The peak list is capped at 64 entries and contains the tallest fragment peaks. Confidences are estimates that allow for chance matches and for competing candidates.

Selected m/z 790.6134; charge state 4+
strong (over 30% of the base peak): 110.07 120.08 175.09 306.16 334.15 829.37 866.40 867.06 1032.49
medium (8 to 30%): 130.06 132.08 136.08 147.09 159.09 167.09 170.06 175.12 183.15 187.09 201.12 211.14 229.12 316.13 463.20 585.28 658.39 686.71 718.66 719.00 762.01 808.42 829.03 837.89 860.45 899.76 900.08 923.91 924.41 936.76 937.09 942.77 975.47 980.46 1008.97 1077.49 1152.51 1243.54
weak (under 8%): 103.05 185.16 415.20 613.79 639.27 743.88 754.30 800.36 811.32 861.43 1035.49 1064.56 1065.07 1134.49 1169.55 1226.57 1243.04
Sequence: FWEVISDEHGIDPTGSYH(+57.02)GDSDLQLER
ID confidence: low, 50%
Close rivals: FWEVISDEHGID(+57.02)PTGSYHGDSDLQLER (very low, 15%)
The doubt is over which residue is modified.
Observed mass: 3158.424 Da
Fragment assignments (top candidate):
- 110.07: immonium H
- 120.08: immonium F
- 136.08: immonium Y
- 159.09: immonium W
- 175.12: y1
- 201.12: int(IS)
- 229.12: int(EV)
- 306.16: a2
- 316.13: int(WE)
- 334.15: b2
- 415.20: int(WEV)
- 463.20: b3
- 613.79: y10²⁺
- 658.39: y5
- 718.66: y19³⁺
- 829.03: y22³⁺
- 829.37: y22³⁺ M+1
- 860.45: y7
- 866.40: y15²⁺
- 899.76: y24³⁺
- 923.91: y16²⁺
- 924.41: y16²⁺ M+1
- 942.77: y25³⁺
- 975.47: y8
- 980.46: y17²⁺
- 1008.97: y18²⁺
- 1032.49: y9
- 1077.49: y19²⁺
- 1226.57: y10
- 1243.04: y22²⁺
- 1243.54: y22²⁺ M+1

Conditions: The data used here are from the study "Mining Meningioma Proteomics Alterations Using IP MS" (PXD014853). The biological material was derived from Homo sapiens. Experimental condition: material: brain tumor tissue lysate; treatment: immunoprecipitation with anti-ANXA2 antibody; extract: ANXA2 immunoprecipitate, SDS-PAGE separated. The protein sample was treated with trypsin for digestion. Mass spectrometer Q Exactive, fragmentation HCD.